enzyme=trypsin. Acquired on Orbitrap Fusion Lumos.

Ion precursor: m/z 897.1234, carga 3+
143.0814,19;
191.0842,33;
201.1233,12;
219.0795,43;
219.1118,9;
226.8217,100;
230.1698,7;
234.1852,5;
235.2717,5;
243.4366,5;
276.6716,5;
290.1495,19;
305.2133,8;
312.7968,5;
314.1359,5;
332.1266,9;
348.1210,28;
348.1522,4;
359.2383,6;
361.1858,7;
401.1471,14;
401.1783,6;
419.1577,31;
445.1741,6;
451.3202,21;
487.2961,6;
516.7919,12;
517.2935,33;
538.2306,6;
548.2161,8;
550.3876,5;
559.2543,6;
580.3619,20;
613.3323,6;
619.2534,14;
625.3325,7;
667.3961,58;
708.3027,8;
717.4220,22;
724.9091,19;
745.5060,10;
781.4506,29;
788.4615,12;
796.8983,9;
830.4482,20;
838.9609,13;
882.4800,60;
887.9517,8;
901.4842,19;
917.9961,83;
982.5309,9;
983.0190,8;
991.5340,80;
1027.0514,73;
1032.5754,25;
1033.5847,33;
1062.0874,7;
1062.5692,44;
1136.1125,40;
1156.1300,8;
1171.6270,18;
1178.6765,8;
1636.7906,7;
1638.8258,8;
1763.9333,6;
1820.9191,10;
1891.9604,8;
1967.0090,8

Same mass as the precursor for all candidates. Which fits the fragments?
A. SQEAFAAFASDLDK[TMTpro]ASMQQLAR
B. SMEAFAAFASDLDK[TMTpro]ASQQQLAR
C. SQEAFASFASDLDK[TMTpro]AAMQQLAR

Select B (SMEAFAAFASDLDK[TMTpro]ASQQQLAR).

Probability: 0.99
What each peak is:
143.0814 → internal AA
191.0842 → a_2
219.0795 → b_2
219.1118 → internal AF
290.1495 → internal AFA
305.2133 → whole tag
332.1266 → internal MEA
348.1210 → b_3
348.1522 → internal EAF
359.2383 → y_3
361.1858 → internal AFAA
401.1471 → b_4-H2O
419.1577 → b_4
487.2961 → y_4
548.2161 → b_5-H2O
619.2534 → b_6-H2O
667.3961 → y_9^2+
708.3027 → b_7
724.9091 → y_10^2+
781.4506 → y_11^2+
830.4482 → y_7
838.9609 → y_12^2+
882.4800 → y_13^2+
901.4842 → y_8
917.9961 → y_14^2+
982.5309 → y_15-H2O^2+
983.0190 → y_15-NH3^2+
991.5340 → y_15^2+
1027.0514 → y_16^2+
1062.5692 → y_17^2+
1136.1125 → y_18^2+
1171.6270 → y_19^2+
1763.9333 → y_13